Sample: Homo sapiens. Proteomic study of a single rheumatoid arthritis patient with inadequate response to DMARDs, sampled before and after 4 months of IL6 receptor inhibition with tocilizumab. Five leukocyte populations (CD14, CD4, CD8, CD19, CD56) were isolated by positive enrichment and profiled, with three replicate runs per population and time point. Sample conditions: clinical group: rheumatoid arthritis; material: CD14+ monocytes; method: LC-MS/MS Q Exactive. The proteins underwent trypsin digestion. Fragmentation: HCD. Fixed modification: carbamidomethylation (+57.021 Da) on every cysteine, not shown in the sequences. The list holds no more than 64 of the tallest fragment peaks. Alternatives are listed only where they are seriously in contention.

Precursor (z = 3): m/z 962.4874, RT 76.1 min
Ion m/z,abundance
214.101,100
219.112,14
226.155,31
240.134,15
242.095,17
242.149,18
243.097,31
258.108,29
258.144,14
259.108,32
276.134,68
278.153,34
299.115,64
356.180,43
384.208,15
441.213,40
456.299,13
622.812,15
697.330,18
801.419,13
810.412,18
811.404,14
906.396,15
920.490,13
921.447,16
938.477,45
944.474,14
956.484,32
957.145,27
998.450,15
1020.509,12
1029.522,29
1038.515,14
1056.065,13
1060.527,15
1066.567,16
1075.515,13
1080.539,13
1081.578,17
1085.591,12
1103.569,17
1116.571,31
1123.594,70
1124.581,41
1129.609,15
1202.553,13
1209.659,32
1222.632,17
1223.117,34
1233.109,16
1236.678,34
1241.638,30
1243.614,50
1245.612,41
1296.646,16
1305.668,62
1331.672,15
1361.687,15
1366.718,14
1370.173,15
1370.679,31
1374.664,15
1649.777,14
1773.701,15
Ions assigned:
| m/z | ion |
|---|---|
| 278.153 | y2 +MK |
| 441.213 | y3 +Y |
| 697.330 | y5 +QQ |
| 810.412 | y6 +I |
| 938.477 | y7 +Q |
| 1066.567 | y8 +K |
| 1123.594 | y9 +G |
| 1236.678 | y10 +L |
| 1305.668 | y21^2+ |
| 276.134 | b2 +FQ |
| 906.396 | b7 |
| 622.812 | b10^2+ +PKL |
| 1649.777 | b13 +FEE |
| 1038.515 | b17^2+ |
| 1223.117 | b20^2+ +IQQ |
| 1370.173 | b22^2+ +YM |
| 921.447 | y7-NH3 |
| 1124.581 | y18-NH3^2+ |
| 1296.646 | y21-H2O^2+ |
| 259.108 | b2-NH3 |
| 1374.664 | b11-NH3 |
| 1029.522 | b17-H2O^2+ |
| 956.484 | parent-H2O^3+ |
| 226.155 | internal-PK |
| 242.149 | internal-QI |
| 258.108 | internal-QE |
| 1370.679 | b22^2+ M+1 |
Interpretation: FQESEERPKLFEELGKQIQQYMK (prob. 99%)
Modified residues: none | Formula: C129H201N33O40S | Precursor error: -0.9 ppm | Explained intensity: 49% | Backbone bonds with an ion: 12 of 22 | From protein: Heat shock 70 kDa protein 4 (HSPA4, P34932) | Protein positions: 689-711 | Organism: Homo sapiens